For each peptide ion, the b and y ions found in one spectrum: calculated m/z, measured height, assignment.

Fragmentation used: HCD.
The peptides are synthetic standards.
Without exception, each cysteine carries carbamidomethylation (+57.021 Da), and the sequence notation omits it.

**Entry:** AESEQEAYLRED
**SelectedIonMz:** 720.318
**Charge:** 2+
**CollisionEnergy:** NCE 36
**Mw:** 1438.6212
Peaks
134.045; 27 "y1+"
201.087; 848 "b2+"
263.087; 26 "y2+"
288.119; 207 "b3+"
417.162; 52 "b4+"
419.188; 503 "y3+"
532.273; 538 "y4+"
545.220; 51 "b5+"
674.263; 21 "b6+"
695.336; 691 "y5+"
766.373; 999 "y6+"
895.416; 740 "y7+"
1023.474; 492 "y8+"
1152.517; 135 "y9+"
1177.548; 10 "b10+"
1239.549; 418 "y10+"
1368.591; 13 "y11+"
$$$$

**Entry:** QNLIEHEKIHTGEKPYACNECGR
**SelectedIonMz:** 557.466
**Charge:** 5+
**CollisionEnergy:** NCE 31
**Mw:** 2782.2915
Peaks
175.119; 58 "y1+"
196.589; 54 "y3++"
232.140; 446 "y2+"
243.109; 79 "b2+"
356.193; 70 "b3+"
392.171; 999 "y3+"
398.147; 86 "y6++"
521.214; 506 "y4+"
560.240; 83 "y14+++"
563.724; 92 "y9++"
635.257; 482 "y5+"
640.633; 96 "y16+++"
663.678; 108 "b17+++"
683.647; 62 "y17+++"
717.021; 61 "b18+++"
720.803; 148 "y12++"
729.334; 240 "y18+++"
771.327; 275 "y13++"
772.348; 246 "y19+++"
795.287; 216 "y6+"
866.324; 148 "y7+"
1126.440; 111 "y9+"
$$$$

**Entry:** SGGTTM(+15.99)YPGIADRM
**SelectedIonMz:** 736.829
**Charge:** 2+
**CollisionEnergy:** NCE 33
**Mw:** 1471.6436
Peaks
145.061; 26 "b2+"
150.058; 9 "y1+"
202.082; 44 "b3+"
303.130; 30 "b4+"
306.159; 109 "y2+"
380.195; 135 "y7++"
404.178; 16 "b5+"
421.186; 53 "y3+"
461.726; 16 "y8++"
492.223; 154 "y4+"
551.213; 27 "b6+"
585.768; 7 "y10++"
605.308; 32 "y5+"
662.329; 94 "y6+"
714.276; 16 "b7+"
759.382; 999 "y7+"
922.445; 328 "y8+"
1069.480; 97 "y9+"
1170.528; 61 "y10+"
$$$$

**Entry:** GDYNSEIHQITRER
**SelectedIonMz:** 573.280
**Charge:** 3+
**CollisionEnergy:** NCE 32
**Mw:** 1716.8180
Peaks
173.056; 58 "b2+"
175.119; 77 "y1+"
304.162; 9 "y2+"
336.119; 40 "b3+"
337.701; 10 "y5++"
401.730; 66 "y6++"
470.260; 193 "y7++"
526.802; 278 "y8++"
561.310; 8 "y4+"
591.323; 242 "y9++"
634.839; 902 "y10++"
691.860; 999 "y11++"
773.392; 430 "y12++"
802.453; 10 "y6+"
$$$$

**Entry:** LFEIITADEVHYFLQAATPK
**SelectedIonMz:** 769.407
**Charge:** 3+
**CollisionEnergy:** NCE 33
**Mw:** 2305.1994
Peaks
147.113; 124 "y1+"
244.166; 879 "y2+"
261.160; 999 "b2+"
345.213; 181 "y3+"
390.202; 837 "b3+"
487.287; 74 "y5+"
503.286; 195 "b4+"
588.314; 197 "y10++"
615.346; 87 "y6+"
637.848; 57 "y11++"
702.370; 60 "y12++"
728.430; 99 "y7+"
759.883; 176 "y13++"
795.402; 231 "y14++"
845.925; 625 "y15++"
846.438; 592 "b14++"
875.499; 165 "y8+"
902.467; 630 "y16++"
903.482; 81 "b8+"
910.467; 115 "b15++"
945.985; 211 "b16++"
959.009; 297 "y17++"
1023.531; 411 "y18++"
1038.562; 259 "y9+"
1175.621; 270 "y10+"
1274.689; 96 "y11+"
1518.759; 76 "y13+"
$$$$

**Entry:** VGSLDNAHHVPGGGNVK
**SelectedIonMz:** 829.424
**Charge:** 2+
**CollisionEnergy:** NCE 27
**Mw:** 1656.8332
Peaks
147.113; 26 "y1+"
244.129; 16 "b3+"
246.181; 23 "y2+"
360.224; 12 "y3+"
417.246; 18 "y4+"
472.240; 38 "b5+"
474.267; 25 "y5+"
531.289; 27 "y6+"
593.807; 116 "y12++"
628.341; 999 "y7+"
651.321; 55 "y13++"
657.320; 33 "b7+"
706.837; 218 "b15++"
707.863; 36 "y14++"
727.410; 202 "y8+"
751.379; 66 "y15++"
756.371; 261 "b16++"
779.890; 68 "y16++"
794.379; 156 "b8+"
864.469; 181 "y9+"
931.438; 254 "b9+"
1001.528; 125 "y10+"
1030.506; 670 "b10+"
1072.565; 38 "y11+"
1127.559; 14 "b11+"
1186.608; 39 "y12+"
1241.602; 13 "b13+"
1301.635; 27 "y13+"
1412.667; 32 "b15+"
1511.735; 18 "b16+"
$$$$

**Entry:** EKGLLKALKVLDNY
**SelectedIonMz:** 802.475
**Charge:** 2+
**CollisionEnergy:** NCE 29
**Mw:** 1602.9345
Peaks
182.081; 172 "y1+"
258.145; 395 "b2+"
296.124; 673 "y2+"
315.166; 328 "b3+"
411.151; 299 "y3+"
428.250; 405 "b4+"
491.326; 95 "b9++"
524.235; 283 "y4+"
540.861; 228 "b10++"
541.334; 382 "b5+"
597.403; 401 "b11++"
623.304; 161 "y5+"
645.395; 32 "y11++"
654.916; 999 "b12++"
669.429; 346 "b6+"
673.906; 550 "y12++"
711.938; 744 "b13++"
737.953; 386 "y13++"
740.466; 288 "b7+"
751.398; 402 "y6+"
853.551; 423 "b8+"
864.483; 276 "y7+"
935.520; 529 "y8+"
981.646; 230 "b9+"
1063.615; 609 "y9+"
1080.714; 431 "b10+"
1176.699; 376 "y10+"
1193.798; 341 "b11+"
1289.783; 60 "y11+"
1308.825; 214 "b12+"
1346.804; 246 "y12+"
$$$$

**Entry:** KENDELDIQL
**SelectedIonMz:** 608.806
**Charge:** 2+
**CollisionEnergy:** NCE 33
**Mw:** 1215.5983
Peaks
132.102; 250 "y1+"
258.145; 35 "b2+"
260.160; 229 "y2+"
308.632; 16 "b5++"
365.174; 26 "b6++"
372.188; 40 "b3+"
373.245; 15 "y3+"
422.688; 70 "b7++"
479.230; 6 "b8++"
487.215; 111 "b4+"
616.257; 177 "b5+"
729.341; 165 "b6+"
844.368; 999 "b7+"
957.452; 223 "b8+"
1085.511; 37 "b9+"
$$$$

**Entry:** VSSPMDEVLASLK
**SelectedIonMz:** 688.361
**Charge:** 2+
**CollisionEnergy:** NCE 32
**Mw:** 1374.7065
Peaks
147.113; 106 "y1+"
187.108; 94 "b2+"
260.197; 54 "y2+"
274.140; 8 "b3+"
347.229; 117 "y3+"
371.193; 12 "b4+"
418.266; 129 "y4+"
503.268; 19 "y9++"
531.350; 146 "y5+"
551.794; 999 "y10++"
595.310; 229 "y11++"
630.419; 100 "y6+"
746.303; 10 "b7+"
759.461; 124 "y7+"
874.488; 413 "y8+"
1005.529; 260 "y9+"
1102.581; 369 "y10+"
1189.613; 130 "y11+"
1276.645; 97 "y12+"
$$$$